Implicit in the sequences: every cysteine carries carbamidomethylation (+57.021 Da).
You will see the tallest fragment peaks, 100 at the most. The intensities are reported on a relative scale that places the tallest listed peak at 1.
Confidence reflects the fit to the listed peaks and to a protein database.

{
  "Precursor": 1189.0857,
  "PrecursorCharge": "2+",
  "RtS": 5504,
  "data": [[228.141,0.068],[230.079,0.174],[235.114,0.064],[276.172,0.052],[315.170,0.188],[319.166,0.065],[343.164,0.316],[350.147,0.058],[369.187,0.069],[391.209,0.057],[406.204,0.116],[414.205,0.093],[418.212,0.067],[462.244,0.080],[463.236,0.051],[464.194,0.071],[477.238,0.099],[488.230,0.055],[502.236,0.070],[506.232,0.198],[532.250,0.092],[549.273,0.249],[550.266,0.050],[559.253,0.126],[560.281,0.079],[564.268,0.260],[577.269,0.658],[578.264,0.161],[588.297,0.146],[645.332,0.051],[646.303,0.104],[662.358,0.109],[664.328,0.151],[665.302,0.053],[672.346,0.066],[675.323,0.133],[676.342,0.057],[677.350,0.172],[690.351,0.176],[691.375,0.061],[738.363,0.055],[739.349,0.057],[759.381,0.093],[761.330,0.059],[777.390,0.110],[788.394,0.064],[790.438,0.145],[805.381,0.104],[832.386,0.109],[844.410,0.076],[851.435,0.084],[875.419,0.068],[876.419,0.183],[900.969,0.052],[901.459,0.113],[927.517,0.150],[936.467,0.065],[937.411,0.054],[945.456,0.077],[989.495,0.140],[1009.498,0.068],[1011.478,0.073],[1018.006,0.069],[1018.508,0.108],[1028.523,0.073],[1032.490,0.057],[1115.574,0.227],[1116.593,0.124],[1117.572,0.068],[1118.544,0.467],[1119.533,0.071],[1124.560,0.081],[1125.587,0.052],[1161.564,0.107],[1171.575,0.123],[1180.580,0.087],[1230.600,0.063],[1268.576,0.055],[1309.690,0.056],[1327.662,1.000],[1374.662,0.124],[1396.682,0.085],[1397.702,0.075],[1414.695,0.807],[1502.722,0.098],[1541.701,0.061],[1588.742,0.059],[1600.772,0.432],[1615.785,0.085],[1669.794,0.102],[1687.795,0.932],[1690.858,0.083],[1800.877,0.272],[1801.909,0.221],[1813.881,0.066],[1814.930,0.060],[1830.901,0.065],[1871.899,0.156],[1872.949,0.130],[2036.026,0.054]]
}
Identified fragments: 319.17 y3 +GDK; 406.20 y4 +S; 477.24 y5 +A; 564.27 y6 +S; 677.35 y7 +L; 790.44 y8 +L; 1028.52 y10 +TH; 1115.57 y11 +S; 1230.60 y12 +D; 1327.66 y13 +P; 664.33 y13++; 1414.70 y14 +S; 1600.77 y15 +W; 1687.80 y16 +S; 844.41 y16++; 1800.88 y17 +I; 1871.90 y18 +A; 936.47 y18++; 1018.01 y19++ +Y; 230.08 b3 +DGG; 343.16 b4 +I; 506.23 b5 +Y; 577.27 b6 +A; 690.35 b7 +I; 777.39 b8 +S; 1813.88 b17; 549.27 y11-H2O++; 1396.68 y14-H2O; 1669.79 y16-H2O; 1009.50 y19-NH3++; 559.25 b6-H2O; 672.35 b7-H2O; 759.38 b8-H2O; 945.46 b9-H2O; 1032.49 b10-H2O; 315.17 a4; 662.36 a7; 1180.58 precursor-NH3++; 1018.51 y19++ iso1
What it could be:
1. DGGIYAISWSPDSTHLLSASGDK	confident, 99%
PTMs: none
Bond coverage: 17 of 22
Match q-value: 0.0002
Residues the ladder does not order: D1-G3, T14-H15, G21-K23

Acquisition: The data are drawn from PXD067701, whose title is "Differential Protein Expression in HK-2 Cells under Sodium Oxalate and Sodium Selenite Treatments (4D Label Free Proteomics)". Organism(s): Homo sapiens. Enzyme: trypsin. Note that the data were acquired on Q Exactive with HCD fragmentation.